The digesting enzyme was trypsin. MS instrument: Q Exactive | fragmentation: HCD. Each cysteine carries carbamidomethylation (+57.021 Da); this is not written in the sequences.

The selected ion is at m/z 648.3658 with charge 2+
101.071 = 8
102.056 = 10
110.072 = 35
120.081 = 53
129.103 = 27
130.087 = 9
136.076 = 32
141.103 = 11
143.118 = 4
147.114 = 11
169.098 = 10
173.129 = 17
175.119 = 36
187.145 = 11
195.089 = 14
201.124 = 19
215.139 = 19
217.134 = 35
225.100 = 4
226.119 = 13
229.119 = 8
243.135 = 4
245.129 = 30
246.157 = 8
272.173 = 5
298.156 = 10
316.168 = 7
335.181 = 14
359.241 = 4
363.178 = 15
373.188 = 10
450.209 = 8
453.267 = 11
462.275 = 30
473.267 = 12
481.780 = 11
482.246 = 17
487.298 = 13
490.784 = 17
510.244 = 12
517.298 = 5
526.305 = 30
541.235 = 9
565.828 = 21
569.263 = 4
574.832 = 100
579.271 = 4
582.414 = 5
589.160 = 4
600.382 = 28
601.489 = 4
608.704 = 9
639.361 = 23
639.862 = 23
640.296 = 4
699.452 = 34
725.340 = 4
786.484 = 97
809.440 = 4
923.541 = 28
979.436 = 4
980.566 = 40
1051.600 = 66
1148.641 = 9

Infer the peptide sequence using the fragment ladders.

The precursor sits at m/z 648.3658 with charge 2+, so the neutral mass is 1294.717 Da.

y ions in order from the C-terminus, measured from water plus a proton (19.018):
y1 175.119: +156.101 = R
y2 246.157: +71.038 = A
y3 359.241: +113.084 = L/I
y4 487.298: +128.057 = Q
y5 600.382: +113.084 = L/I
y6 699.452: +99.070 = V
y7 786.484: +87.032 = S
y8 923.541: +137.057 = H
y9 980.566: +57.025 = G
y10 1051.600: +71.034 = A
Last y -> MH+ (whole peptide): 244.12 = a gap that could be F + P, or L/I + M

The b ions, taken from the N-terminus, build up from a proton (1.007):
b2 245.129: +244.122 = a gap that could be F + P, or L/I + M
b3 316.168: +71.039 = A
b4 373.188: +57.020 = G
b5 510.244: +137.056 = H
b? 809.440: +299.196 = a gap (residues unknown)

What the steps support is [244.122 Da]AGHSVLQLAR; they leave the rest open. L = Leu or Ile.

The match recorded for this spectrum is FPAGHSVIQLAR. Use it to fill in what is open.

The gap of 244.122 is FP, calculated 244.121.
Whole peptide: calculated 1294.715 Da, measured 1294.717.

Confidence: near certain
Peak annotations:
101.071 immonium Q
110.072 immonium H
120.081 immonium F
141.103 internal PA-CO
169.098 internal PA
175.119 y(1)
195.089 internal GH
217.134 a(2)
225.100 internal HS
226.119 internal PAG
245.129 b(2)
246.157 y(2)
298.156 b(3)-H2O
316.168 b(3)
359.241 y(3)
363.178 internal PAGH
373.188 b(4)
450.209 internal PAGHS
453.267 y(8)-H2O 2+
462.275 y(8) 2+
481.780 y(9)-H2O 2+
487.298 y(4)
490.784 y(9) 2+
510.244 b(5)
517.298 y(10)-H2O 2+
526.305 y(10) 2+
565.828 y(11)-H2O 2+
574.832 y(11) 2+
579.271 b(6)-H2O
600.382 y(5)
639.361 precursor-H2O 2+
639.862 precursor-H2O 2+ 13C
699.452 y(6)
786.484 y(7)
809.440 b(8)
923.541 y(8)
980.566 y(9)
1051.600 y(10)